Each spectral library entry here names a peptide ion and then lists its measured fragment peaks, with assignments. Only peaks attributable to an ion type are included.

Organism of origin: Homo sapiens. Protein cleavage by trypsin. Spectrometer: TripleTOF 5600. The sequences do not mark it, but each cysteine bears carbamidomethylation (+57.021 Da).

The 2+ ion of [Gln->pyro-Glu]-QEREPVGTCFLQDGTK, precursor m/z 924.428
120.082 | 21 [imm. F]; 248.161 | 42 [y2]; 305.182 | 100 [y3]; 380.158 | 18 [b3-NH3]; 420.211 | 55 [y4]; 509.205 | 16 [b4-NH3]; 526.243 | 44 [y9-H2O++]; 531.240 | 40 [y5-NH3];
548.258 | 26 [y5]; 661.340 | 37 [y6]; 722.337 | 60 [b6]; 852.422 | 21 [a8]; 880.422 | 16 [b8]; 915.435 | 67 [p-H2O++]; 1040.464 | 26 [b9]; 1069.516 | 20 [y9];
1126.534 | 49 [y10]; 1159.520 | 52 [a10]; 1187.501 | 73 [b10]; 1272.599 | 42 [a11]; 1300.600 | 47 [b11]; 1322.651 | 24 [y12]
Match confidence: confident, 99%

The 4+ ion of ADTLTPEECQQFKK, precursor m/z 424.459
84.080 | 12 [imm. K-NH3]; 86.096 | 24 [imm. L/I]; 102.055 | 12 [imm. E]; 120.083 | 16 [imm. F]; 129.102 | 20 [y1-H2O]; 130.086 | 10 [y1-NH3]; 147.113 | 14 [y1]; 270.113 | 29 [b3-H2O];
275.211 | 12 [y2]; 288.123 | 38 [b3]; 383.198 | 21 [b4-H2O]; 398.524 | 14 [y9+++]; 401.205 | 15 [b4]; 422.268 | 14 [y3]; 539.745 | 15 [y8-H2O++]; 548.758 | 18 [y8++];
581.300 | 11 [b6-H2O]; 597.279 | 100 [y9++]; 838.437 | 21 [y6]; 950.449 | 12 [y7-NH3]
Match confidence: confident, 99%

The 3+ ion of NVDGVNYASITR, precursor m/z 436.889
86.098 | 15 [imm. L/I]; 136.075 | 19 [imm. Y]; 175.121 | 8 [y1]; 186.121 | 9 [a2]; 201.123 | 6 [internal-SI]; 214.117 | 10 [b2]; 259.143 | 11 [y2-NH3]; 272.125 | 7 [internal-VDG];
276.167 | 12 [y2]; 329.149 | 6 [b3]; 371.244 | 5 [y3-H2O]; 386.159 | 6 [b4]; 389.251 | 16 [y3]; 458.263 | 5 [y4-H2O]; 476.288 | 100 [y4]; 485.245 | 5 [b5];
529.311 | 8 [y5-H2O]; 582.256 | 8 [b6-NH3]; 599.281 | 21 [b6]; 710.378 | 8 [y6]; 762.344 | 16 [b7]; 824.425 | 13 [y7]
Match confidence: confident, 99%

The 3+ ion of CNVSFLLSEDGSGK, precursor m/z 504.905
86.098 | 31 [imm. L/I]; 120.083 | 9 [imm. F]; 147.116 | 3 [y1]; 204.137 | 7 [y2]; 217.084 | 6 [internal-SE]; 275.079 | 6 [b2]; 330.171 | 3 [internal-LSE]; 348.184 | 11 [y4];
374.151 | 6 [b3]; 396.694 | 5 [y8++]; 443.171 | 10 [b4-H2O]; 461.187 | 4 [b4]; 463.223 | 15 [y5]; 574.244 | 4 [y6-H2O]; 590.233 | 13 [b5-H2O]; 591.219 | 5 [b5-NH3];
592.260 | 18 [y6]; 608.257 | 13 [b5]; 661.289 | 3 [y7-H2O]; 679.290 | 100 [y7]; 704.304 | 9 [b6-NH3]; 721.343 | 20 [b6]; 774.365 | 5 [y8-H2O]; 792.363 | 22 [y8];
834.428 | 4 [b7]
Match confidence: confident, 99%

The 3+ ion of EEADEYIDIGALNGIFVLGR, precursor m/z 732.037
86.098 | 78 [imm. L/I]; 102.055 | 23 [a1]; 136.076 | 19 [imm. Y]; 175.118 | 35 [y1]; 231.096 | 19 [a2]; 232.143 | 25 [y2]; 241.082 | 16 [b2-H2O]; 245.079 | 47 [internal-DE];
316.118 | 35 [internal-EAD]; 345.227 | 27 [y3]; 427.147 | 27 [b4-H2O]; 444.294 | 16 [y4]; 591.367 | 100 [y5]; 719.258 | 24 [b6-H2O]; 737.255 | 38 [b6]; 761.464 | 90 [y7];
850.357 | 23 [b7]; 875.475 | 45 [y16++]; 875.512 | 67 [y8]; 988.612 | 31 [y9]; 1060.463 | 16 [b9-H2O]; 1078.445 | 21 [b9]; 1135.484 | 19 [b10]
Match confidence: confident, 99%